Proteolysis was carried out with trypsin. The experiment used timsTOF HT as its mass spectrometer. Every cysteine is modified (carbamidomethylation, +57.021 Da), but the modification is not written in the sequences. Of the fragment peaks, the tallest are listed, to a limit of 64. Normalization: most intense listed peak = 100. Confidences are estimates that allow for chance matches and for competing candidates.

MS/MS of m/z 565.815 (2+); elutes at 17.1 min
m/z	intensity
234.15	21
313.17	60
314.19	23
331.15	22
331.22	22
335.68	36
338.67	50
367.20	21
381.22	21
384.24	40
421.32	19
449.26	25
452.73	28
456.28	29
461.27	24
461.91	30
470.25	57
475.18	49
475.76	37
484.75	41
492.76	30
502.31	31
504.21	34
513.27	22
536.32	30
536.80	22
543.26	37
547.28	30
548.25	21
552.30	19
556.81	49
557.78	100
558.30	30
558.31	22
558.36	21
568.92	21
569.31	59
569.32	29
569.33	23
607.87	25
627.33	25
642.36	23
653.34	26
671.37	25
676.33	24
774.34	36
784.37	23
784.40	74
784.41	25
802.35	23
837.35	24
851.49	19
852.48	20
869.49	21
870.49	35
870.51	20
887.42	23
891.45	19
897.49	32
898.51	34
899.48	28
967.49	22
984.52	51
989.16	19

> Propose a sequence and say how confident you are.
{"RINANTNLSK": "98%"}

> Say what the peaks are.
| m/z | ion |
|---|---|
| 234.15 | y2 |
| 384.24 | b3 |
| 449.26 | b8^2 |
| 461.27 | y4 |
| 492.76 | b9^2 |
| 552.30 | b5-NH3 |
| 556.81 | precursor-H2O^2 |
| 569.31 | b5 |
| 653.34 | b6-NH3 |
| 784.40 | b7 |
| 869.49 | a8 |
| 897.49 | b8 |
| 967.49 | b9-NH3 |
| 984.52 | b9 |